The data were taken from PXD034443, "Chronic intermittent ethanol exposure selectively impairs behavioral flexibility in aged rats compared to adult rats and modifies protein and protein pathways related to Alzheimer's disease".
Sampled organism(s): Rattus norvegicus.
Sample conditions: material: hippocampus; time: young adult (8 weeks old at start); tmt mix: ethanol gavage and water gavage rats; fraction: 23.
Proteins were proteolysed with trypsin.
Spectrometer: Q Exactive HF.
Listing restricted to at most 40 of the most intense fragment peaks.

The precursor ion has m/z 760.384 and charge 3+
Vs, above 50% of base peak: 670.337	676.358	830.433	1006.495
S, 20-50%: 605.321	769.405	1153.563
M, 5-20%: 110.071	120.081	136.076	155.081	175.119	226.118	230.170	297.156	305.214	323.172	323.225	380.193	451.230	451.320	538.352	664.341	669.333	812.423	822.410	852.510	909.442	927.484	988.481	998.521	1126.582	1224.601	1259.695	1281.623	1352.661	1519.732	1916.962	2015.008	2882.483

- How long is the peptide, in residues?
  The peptide has 22 residues.

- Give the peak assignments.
  120.081 is immonium F; 155.081 is PG internal; 175.119 is y1; 226.118 is APG internal; 297.156 is y5 2+; 305.214 is whole tag; 323.172 is APGP internal; 380.193 is PGPAG internal; 451.230 is PGPAGA internal; 605.321 is b4; 664.341 is y6; 676.358 is b5; 812.423 is b7-H2O; 822.410 is y8; 830.433 is b7; 909.442 is y9; 927.484 is b8; 988.481 is y10-H2O; 998.521 is b9; 1006.495 is y10; 1126.582 is b11; 1153.563 is y11; 1224.601 is y12; 1281.623 is y13; 1352.661 is y14

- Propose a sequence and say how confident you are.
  {"[+304.2071]-GGADAPGPAGAFPSSAASFSPR": "99%"}

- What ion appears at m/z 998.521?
  The peak at m/z 998.521 belongs to b9, i.e. the first 9 residues (GGADAPGPA), charge 1+.

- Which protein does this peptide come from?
  Growth arrest-specific 1 (Gas1, A0ABK0LMW9), residues 120 to 141.